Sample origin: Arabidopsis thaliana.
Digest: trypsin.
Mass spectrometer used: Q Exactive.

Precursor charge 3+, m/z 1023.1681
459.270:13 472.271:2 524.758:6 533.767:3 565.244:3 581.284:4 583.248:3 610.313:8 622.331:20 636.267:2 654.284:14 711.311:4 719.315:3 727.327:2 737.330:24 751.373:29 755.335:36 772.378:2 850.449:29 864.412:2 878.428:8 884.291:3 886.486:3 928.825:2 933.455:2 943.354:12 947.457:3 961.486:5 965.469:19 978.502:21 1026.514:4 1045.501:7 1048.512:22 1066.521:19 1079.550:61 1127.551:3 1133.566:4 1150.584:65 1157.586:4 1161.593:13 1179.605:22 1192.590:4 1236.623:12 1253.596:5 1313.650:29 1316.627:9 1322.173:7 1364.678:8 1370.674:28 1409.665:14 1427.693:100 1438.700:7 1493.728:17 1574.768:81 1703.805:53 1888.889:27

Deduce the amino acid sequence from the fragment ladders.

Precursor m/z 1023.1681, charge 3+, neutral mass 3066.482 Da.

The y ladder begins at 19.018 (water plus a proton) and is read from the C-terminus:
y 459.270: +440.252 = a gap, left open
y 622.331: +163.061 = Y
y 751.373: +129.042 = E
y 850.449: +99.076 = V
y 978.502: +128.053 = Q
y 1079.550: +101.048 = T
y 1150.584: +71.034 = A
y 1313.650: +163.066 = Y
y 1370.674: +57.024 = G
y 1427.693: +57.019 = G
y 1574.768: +147.075 = F
y 1703.805: +129.037 = E
y 1888.889: +185.084 = a gap consistent with A + N, or G + Q
Going from the last y ion to the whole peptide (MH+): 1178.60 = a gap, left open

The b ladder begins at 1.007 (a proton) and is read from the N-terminus:
b 583.248: +582.241 = a gap, left open
b 654.284: +71.036 = A
b 755.335: +101.051 = T
b 965.469: +210.134 = a gap consistent with L/I + P
b 1066.521: +101.052 = T
b 1179.605: +113.084 = L/I
b 1236.623: +57.018 = G
b 1364.678: +128.055 = Q
b 1493.728: +129.050 = E

Reading, N- to C-terminus: <gap 582.241>AT<gap 210.134>TLGQEFGGYATQVEY<gap 440.252> (unresolved stretches are given as masses). I and L are not distinguished.

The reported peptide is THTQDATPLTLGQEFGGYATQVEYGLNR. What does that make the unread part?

The gap of 582.241 is THTQD, calculated 582.240.
The gap of 210.134 is PL, calculated 210.137.
The gap of 440.252 is GLNR, calculated 440.250.
Calculated mass 3066.468 Da; observed 3066.482 Da.

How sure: 0.98
Peak identities: {"y4": 459.270, "b10-H2O++": 524.758, "b10++": 533.767, "b5-H2O": 565.244, "b5": 583.248, "y5": 622.331, "b6-H2O": 636.267, "b6": 654.284, "b7-H2O": 737.330, "y6": 751.373, "b7": 755.335, "y7": 850.449, "b9-H2O": 947.457, "y8-NH3": 961.486, "b9": 965.469, "y8": 978.502, "b20++": 1045.501, "b10-H2O": 1048.512, "b10": 1066.521, "y9": 1079.550, "y10-NH3": 1133.566, "y10": 1150.584, "b11-H2O": 1161.593, "b11": 1179.605, "b12": 1236.623, "y11": 1313.650, "b13": 1364.678, "y12": 1370.674, "y13": 1427.693, "b14": 1493.728, "y14": 1574.768, "y15": 1703.805, "y17": 1888.889}